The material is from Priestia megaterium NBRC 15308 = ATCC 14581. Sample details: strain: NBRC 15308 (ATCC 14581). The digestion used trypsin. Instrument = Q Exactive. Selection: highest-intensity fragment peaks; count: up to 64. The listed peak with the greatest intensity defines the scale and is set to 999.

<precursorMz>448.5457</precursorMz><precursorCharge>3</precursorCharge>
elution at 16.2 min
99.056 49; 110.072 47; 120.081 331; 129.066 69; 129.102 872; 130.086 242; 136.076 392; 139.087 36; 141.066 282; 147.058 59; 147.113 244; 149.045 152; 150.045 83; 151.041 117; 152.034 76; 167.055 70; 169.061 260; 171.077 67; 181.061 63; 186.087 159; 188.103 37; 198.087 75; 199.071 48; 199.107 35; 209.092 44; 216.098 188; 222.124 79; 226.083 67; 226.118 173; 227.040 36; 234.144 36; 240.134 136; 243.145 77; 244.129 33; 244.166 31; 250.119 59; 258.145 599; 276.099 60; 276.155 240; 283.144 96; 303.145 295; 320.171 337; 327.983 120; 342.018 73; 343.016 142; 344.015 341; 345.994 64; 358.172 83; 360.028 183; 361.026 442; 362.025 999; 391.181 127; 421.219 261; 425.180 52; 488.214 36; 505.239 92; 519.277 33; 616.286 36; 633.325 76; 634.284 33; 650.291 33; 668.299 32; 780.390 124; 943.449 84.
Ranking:
  ANTNYFNKDEK | secure
Monoisotopic mass: 1342.6153 Da
Mass error: -0.1 ppm
Explained intensity: 41%
Cleavages seen: 8 of 10
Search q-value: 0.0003
Protein match: Adenosine 5'-phosphosulfate reductase (cysH, A0A0B6AL26)
Protein's organism: Priestia megaterium
Measured neutral mass: 1342.615 Da
Order not fixed by the main ion series: A1-N2, T3-N4
Peak identities: 147.113: y1 | 276.155: y2 | 391.181: y3 | 519.277: y4 | 633.325: y5 | 780.390: y6 | 943.449: y7 | 186.087: b2 | 129.102: y1-H2O | 130.086: y1-NH3 | 258.145: y2-H2O | 616.286: y5-NH3 | 169.061: b2-NH3 | 358.172: int NKD | 425.180: int NYF | 505.239: int FNKD | 120.081: imm. F | 136.076: imm. Y